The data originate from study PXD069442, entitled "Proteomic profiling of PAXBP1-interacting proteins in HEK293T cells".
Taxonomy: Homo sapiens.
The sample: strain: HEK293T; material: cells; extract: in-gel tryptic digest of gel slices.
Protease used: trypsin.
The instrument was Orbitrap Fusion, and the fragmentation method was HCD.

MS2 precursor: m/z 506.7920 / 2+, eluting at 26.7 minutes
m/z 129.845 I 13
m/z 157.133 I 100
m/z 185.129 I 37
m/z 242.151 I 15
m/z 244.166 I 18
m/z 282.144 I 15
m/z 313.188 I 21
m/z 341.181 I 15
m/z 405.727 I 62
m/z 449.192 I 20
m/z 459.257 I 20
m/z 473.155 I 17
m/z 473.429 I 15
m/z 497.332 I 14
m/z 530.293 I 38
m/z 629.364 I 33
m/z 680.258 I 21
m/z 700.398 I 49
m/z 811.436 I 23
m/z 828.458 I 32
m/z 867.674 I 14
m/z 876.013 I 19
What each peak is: {"y2 +PK": 244.166, "y4 +TN": 459.257, "y5 +A": 530.293, "y6 +V": 629.364, "y7 +A": 700.398, "y8 +Q": 828.458, "b2 +AI": 185.129, "b3 +Q": 313.188, "y3-NH3": 341.181, "y8-NH3": 811.436, "y8-H2O 2+": 405.727, "a2": 157.133, "internal IQ": 242.151}
Peptide matches:
  AIQAVATNPK (almost certain, 99%)
Mods: none
Calculated monoisotopic mass: 1011.5713 Da
Mass error: -1.8 ppm
Bond coverage: 6 of 9
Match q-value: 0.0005
Measured neutral mass: 1011.569 Da
Stretches of unproven order: A1-I2, T7-N8, P9-K10